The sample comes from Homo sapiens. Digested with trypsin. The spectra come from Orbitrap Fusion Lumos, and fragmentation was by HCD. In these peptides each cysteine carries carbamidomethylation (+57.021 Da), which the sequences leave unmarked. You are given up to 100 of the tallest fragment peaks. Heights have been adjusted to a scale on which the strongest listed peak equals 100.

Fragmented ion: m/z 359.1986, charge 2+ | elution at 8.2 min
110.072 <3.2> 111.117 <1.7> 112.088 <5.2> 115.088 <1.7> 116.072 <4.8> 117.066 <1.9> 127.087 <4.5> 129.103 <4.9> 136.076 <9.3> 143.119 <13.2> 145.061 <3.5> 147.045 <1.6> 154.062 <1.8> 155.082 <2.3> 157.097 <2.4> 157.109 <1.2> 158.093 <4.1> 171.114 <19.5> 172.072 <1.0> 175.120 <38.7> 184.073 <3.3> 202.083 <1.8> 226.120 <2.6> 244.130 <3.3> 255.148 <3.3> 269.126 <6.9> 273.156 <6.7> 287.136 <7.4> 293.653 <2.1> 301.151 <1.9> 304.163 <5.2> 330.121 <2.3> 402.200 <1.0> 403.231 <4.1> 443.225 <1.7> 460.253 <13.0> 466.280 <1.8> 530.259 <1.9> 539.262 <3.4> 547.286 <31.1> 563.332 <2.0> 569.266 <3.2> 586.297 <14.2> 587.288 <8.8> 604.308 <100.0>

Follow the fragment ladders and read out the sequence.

The precursor m/z of 359.1986 at charge 2+ translates to a neutral mass of 716.383 Da.

In the y series, reading runs from the C-terminus and begins at water plus a proton (19.018):
y1 175.120: +156.102 = R
y2 304.163: +129.043 = E
y3 403.231: +99.068 = V
y4 460.253: +57.022 = G
y5 547.286: +87.033 = S
y6 604.308: +57.022 = G
What is left from the last y ion to MH+: 113.08 = L/I

Assigned peptide IGSGVER, theoretical mass 716.382 Da. These steps cannot tell L from I.

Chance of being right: 0.99
Identified fragments: y6 = 604.308 | y1 = 175.120 | y5 = 547.286 | b2 = 171.114 | y6-18 = 586.297 | a2 = 143.119 | y4 = 460.253 | y2-17 = 287.136 | imm(R-17) = 112.088 | y2 = 304.163 | int(GV-28) = 129.103 | y1-17 = 158.093 | y3 = 403.231 | int(GS) = 145.061 | int(GSG-18) = 184.073 | int(SGV) = 244.130 | int(SGV-18) = 226.120 | int(GV) = 157.097 | y6-18^2 = 293.653 | y5-17 = 530.259 | int(GSGV) = 301.151 | int(GS-28) = 117.066 | int(GSG) = 202.083 | y4-17 = 443.225 | y1-18 = 157.109